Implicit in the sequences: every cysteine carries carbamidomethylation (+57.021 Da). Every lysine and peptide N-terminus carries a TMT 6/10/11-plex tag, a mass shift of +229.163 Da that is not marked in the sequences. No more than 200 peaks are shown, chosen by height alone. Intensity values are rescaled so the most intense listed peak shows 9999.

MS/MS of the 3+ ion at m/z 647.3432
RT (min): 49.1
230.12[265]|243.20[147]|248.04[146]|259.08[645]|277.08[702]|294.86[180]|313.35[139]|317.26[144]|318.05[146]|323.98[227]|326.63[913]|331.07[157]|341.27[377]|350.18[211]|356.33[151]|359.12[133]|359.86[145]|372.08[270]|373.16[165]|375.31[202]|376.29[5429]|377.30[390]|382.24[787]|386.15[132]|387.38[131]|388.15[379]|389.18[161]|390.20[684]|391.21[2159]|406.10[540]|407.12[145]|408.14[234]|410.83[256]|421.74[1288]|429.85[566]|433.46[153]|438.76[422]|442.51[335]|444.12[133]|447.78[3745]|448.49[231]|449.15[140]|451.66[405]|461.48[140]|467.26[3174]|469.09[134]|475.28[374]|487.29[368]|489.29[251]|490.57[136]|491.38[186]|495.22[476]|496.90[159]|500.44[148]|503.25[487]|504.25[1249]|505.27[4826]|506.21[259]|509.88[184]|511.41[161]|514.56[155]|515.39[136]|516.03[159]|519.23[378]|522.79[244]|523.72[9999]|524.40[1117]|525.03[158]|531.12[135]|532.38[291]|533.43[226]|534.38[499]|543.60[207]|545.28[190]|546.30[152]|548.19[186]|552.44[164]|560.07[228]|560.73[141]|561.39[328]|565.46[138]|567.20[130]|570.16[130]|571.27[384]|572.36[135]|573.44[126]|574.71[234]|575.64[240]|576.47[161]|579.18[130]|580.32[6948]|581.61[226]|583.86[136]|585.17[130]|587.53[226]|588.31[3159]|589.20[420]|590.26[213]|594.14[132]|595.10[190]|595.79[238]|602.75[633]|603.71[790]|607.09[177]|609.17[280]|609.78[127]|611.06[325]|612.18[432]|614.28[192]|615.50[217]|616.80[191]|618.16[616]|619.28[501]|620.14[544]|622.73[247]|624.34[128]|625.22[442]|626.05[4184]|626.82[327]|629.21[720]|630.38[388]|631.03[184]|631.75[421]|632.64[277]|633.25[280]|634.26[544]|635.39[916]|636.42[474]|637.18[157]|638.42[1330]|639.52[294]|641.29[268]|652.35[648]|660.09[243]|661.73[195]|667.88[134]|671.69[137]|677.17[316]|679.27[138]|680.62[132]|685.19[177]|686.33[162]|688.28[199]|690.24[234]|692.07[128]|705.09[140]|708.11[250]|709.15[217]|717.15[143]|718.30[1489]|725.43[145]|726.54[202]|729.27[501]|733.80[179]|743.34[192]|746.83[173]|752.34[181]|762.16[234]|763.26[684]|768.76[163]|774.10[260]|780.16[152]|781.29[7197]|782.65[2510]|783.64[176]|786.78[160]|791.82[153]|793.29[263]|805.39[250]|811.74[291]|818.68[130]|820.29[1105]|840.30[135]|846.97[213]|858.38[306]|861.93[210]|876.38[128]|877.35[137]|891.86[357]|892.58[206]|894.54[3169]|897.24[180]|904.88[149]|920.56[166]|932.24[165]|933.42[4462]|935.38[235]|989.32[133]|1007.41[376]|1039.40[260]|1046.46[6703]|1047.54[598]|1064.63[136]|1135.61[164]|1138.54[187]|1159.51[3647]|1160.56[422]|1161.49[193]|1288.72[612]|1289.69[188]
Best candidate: DVTDCLLIEM(ox)EK (confident, 99%)
Theoretical neutral mass: 1939.0048 Da; Precursor mass error: +1.5 ppm; Bonds covered: 7 of 11; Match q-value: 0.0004; Observed mass: 1939.008 Da; Residues the ladder does not order: D1-C5
Fragment assignments: 326.63 is y3++; 376.29 is y1; 377.30 is y1 isotope; 391.21 is y4++; 447.78 is y5++; 467.26 is b6++; 487.29 is y2-H2O; 504.25 is y6++; 505.27 is y2; 506.21 is y2 isotope; 523.72 is b7++; 580.32 is b8++; 634.26 is y3-H2O; 652.35 is y3; 718.30 is b10++; 781.29 is y4; 782.65 is b11++; 820.29 is b5; 894.54 is y5; 933.42 is b6; 1007.41 is y6; 1046.46 is b7; 1047.54 is b7 isotope; 1159.51 is b8; 1160.56 is b8 isotope

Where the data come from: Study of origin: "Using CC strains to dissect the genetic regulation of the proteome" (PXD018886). The biological source of the sample is Mus musculus. Sample details: material: liver; strain: Collaborative Cross inbred strains (mixed); mixed: 10 Collaborative Cross mice of both sexes plus pooled reference channel. Protein cleavage by trypsin. Spectra from Orbitrap Fusion Lumos, fragmentation method CID. Low-resolution MS/MS; allow 0.5 m/z on fragment masses.